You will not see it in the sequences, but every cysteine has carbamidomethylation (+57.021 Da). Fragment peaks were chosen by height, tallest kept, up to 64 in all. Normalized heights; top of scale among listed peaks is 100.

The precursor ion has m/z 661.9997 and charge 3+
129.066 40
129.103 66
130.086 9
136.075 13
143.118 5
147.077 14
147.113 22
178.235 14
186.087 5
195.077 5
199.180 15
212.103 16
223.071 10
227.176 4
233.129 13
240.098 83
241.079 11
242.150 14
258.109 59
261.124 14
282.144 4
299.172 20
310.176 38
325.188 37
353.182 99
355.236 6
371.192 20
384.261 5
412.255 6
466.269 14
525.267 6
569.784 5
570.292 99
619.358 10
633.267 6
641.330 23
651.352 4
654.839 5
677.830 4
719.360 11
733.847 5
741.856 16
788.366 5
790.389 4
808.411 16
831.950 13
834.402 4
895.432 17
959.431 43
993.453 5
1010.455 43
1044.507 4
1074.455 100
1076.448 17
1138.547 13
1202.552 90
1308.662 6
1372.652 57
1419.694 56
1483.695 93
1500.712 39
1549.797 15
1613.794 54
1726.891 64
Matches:
1) EQLLQGIKN[Deamidated]GNM[Oxidation]APYYK - 99%
Formula: C88H138N22O28S
Precursor mass error: +0.1 ppm
Explained intensity: 80%
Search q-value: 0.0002
Species: Trichoplusia ni
Peak identities: 129.10 -> y1-H2O, 130.09 -> y1-NH3, 136.08 -> Imm-Y, 147.08 -> y2-NH3 2+, 147.11 -> y1, 186.09 -> internal QG, 199.18 -> internal LL-CO, 227.18 -> internal LL, 233.13 -> internal PY-CO, 240.10 -> b2-H2O, 241.08 -> b2-NH3, 242.15 -> internal QL, 258.11 -> b2, 261.12 -> internal PY, 299.17 -> internal LQG, 310.18 -> y2, 353.18 -> b3-H2O, 355.24 -> internal QLL, 371.19 -> b3, 412.26 -> internal LLQG, 466.27 -> b4-H2O, 570.29 -> y4, 641.33 -> y5, 651.35 -> b6-H2O, 788.37 -> y6, 895.43 -> y8-CH4SO, 959.43 -> y8, 1010.46 -> y9-CH4SO, 1074.46 -> y9, 1138.55 -> y10-CH4SO, 1202.55 -> y10, 1308.66 -> y12-CH4SO, 1372.65 -> y12, 1483.70 -> y13-NH3, 1500.71 -> y13, 1549.80 -> y14-CH4SO, 1613.79 -> y14, 1726.89 -> y15

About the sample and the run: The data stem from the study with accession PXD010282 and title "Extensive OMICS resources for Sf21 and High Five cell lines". The study's record names Spodoptera frugiperda and Trichoplusia ni. The sample: strain: High Five; material: cells; extract: tryptic peptides, high pH reversed-phase prefractionated; method: MaxQuant Andromeda peak list, HCD FTMS. Proteins were cut into peptides with trypsin. Peaks come from MaxQuant's processed lists, in which most multiply charged fragments are given as 1+.